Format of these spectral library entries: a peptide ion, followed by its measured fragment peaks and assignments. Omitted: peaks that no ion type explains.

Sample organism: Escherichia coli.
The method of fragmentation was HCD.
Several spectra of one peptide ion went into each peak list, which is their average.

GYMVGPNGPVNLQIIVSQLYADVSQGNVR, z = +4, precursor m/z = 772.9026
213.160;15.33 int(IV)
216.098;21.59 int(SQ)
221.093;31.27 b2
227.176;9.79 int(II)
228.135;9.17 int(NL)
274.188;8.39 y2
315.167;7.92 int(VSQ)
329.183;12.35 int(SQL)
350.135;8.56 int(YAD)
352.133;46.00 b3
445.254;37.04 y4
451.202;16.25 b4
455.267;12.32 int(VNLQ)
573.313;27.98 y5
660.344;100.00 y6
759.416;36.45 y7
874.440;56.01 y8
945.477;64.60 y9
1108.542;59.91 y10
1221.626;19.38 y11
1327.650;10.69 b13
1436.711;11.49 y13
1440.733;7.90 b14
P(correct): 99%

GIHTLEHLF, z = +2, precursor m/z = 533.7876
102.055;9.52 E immonium
110.072;100.00 H immonium
120.081;41.24 F immonium
143.118;28.49 a2
166.086;8.50 y1
171.113;9.41 b2
279.170;14.59 y2
290.160;16.54 b3-H2O
308.171;16.76 b3
385.700;8.23 b7-H2O++
394.706;30.13 b7++
409.220;7.09 b4
416.229;9.90 y3
439.728;9.36 y7-H2O++
448.734;13.11 y7++
633.334;7.53 b6-H2O
651.345;22.95 b6
759.402;10.63 y6
760.408;11.55 a7
770.393;6.77 b7-H2O
788.403;15.21 b7
P(correct): 99%

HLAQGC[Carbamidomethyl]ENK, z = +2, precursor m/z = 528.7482
101.071;3.03 Q immonium
102.055;8.42 E immonium
110.071;100.00 H immonium
129.102;48.32 y1-H2O
130.087;16.66 y1-NH3
133.043;6.97 C(cam) immonium
147.113;25.24 y1
200.103;5.36 int(AQ)
218.059;5.52 int(GC[Carbamidomethyl])
223.156;59.13 a2
244.129;6.54 y2-NH3
251.150;41.63 b2
257.125;4.43 int(AQG)
261.156;12.23 y2
290.081;3.07 int(C[Carbamidomethyl]E)
304.177;12.63 b3-H2O
322.188;7.13 b3
329.091;5.02 int(GC[Carbamidomethyl]E-H2O)
347.102;3.01 int(GC[Carbamidomethyl]E)
372.188;4.65 y3-H2O
373.171;3.18 y3-NH3
390.199;3.31 y3
450.246;5.18 b4
507.268;5.82 b5
550.231;3.28 y4
607.251;9.83 y5
667.298;4.60 b6
718.286;4.09 y6-NH3
796.344;3.81 b7
806.346;18.47 y7
919.433;7.55 y8
P(correct): 99%

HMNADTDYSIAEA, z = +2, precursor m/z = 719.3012
102.055;22.51 E immonium
110.071;60.84 H immonium
136.076;72.95 Y immonium
157.134;11.19 int(IA-CO)
173.129;14.78 int(SI-CO)
183.113;6.96 int(SI-H2O)
185.129;9.83 int(IA)
186.088;6.46 int(NA)
201.087;100.00 y2-H2O
201.123;15.77 int(SI)
219.098;8.11 y2
233.093;10.27 int(YS-H2O)
251.103;6.88 int(YS)
269.105;26.68 b2
365.142;12.57 b3-H2O
383.151;12.00 b3
454.189;14.27 b4
518.196;6.07 b9++
569.215;25.46 b5
670.265;11.74 b6
785.288;67.33 b7
920.359;8.87 a8
948.357;16.16 b8
1017.375;55.42 b9-H2O
1035.387;25.20 b9
P(correct): 99%